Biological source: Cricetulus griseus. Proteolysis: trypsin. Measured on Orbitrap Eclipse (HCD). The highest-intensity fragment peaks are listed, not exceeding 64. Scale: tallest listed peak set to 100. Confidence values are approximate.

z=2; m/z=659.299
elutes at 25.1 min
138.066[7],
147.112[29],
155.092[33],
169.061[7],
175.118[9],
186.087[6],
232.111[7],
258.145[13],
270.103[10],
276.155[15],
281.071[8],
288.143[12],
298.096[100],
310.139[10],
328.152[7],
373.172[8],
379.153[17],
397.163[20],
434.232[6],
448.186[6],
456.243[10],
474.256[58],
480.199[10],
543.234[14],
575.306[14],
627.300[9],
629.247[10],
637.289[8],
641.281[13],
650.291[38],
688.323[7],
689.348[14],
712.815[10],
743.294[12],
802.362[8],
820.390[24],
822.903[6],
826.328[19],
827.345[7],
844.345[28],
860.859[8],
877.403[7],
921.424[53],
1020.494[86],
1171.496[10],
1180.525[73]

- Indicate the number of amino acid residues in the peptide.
  11 residues.

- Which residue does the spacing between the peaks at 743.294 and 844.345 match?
  It works out to 101.051, which fits threonine (T) (residue mass 101.048).

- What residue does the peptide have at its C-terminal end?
  Lysine [K].

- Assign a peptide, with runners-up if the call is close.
  HC(cam)VTMNTPTEK (99%)

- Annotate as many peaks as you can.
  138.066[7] [?],
147.112[29] [y1],
155.092[33] [?],
169.061[7] [?],
175.118[9] [?],
186.087[6] [?],
232.111[7] [?],
258.145[13] [y2-18],
270.103[10] [a2],
276.155[15] [y2],
281.071[8] [?],
288.143[12] [?],
298.096[100] [b2],
310.139[10] [int PTE-18],
328.152[7] [int PTE],
373.172[8] [?],
379.153[17] [b3-18],
397.163[20] [b3],
434.232[6] [?],
448.186[6] [int TMNT],
456.243[10] [y4-18],
474.256[58] [y4],
480.199[10] [b4-18],
543.234[14] [?],
575.306[14] [y5],
627.300[9] [?],
629.247[10] [b5],
637.289[8] [?],
641.281[13] [?],
650.291[38] [precursor-18(2+)],
688.323[7] [?],
689.348[14] [y6],
712.815[10] [?],
743.294[12] [b6],
802.362[8] [y7-18],
820.390[24] [y7],
822.903[6] [?],
826.328[19] [b7-18],
827.345[7] [?],
844.345[28] [b7],
860.859[8] [?],
877.403[7] [?],
921.424[53] [y8],
1020.494[86] [y9],
1171.496[10] [b10],
1180.525[73] [y10]

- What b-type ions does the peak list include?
  b2, b3, b5, b6, b7 and b10.

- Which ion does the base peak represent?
  For m/z 298.096, the assignment is b2: the first 2 residues (HC), charge 1+.

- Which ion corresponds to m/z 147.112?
  m/z 147.112, ion y1, the last residue (K), charge 1+.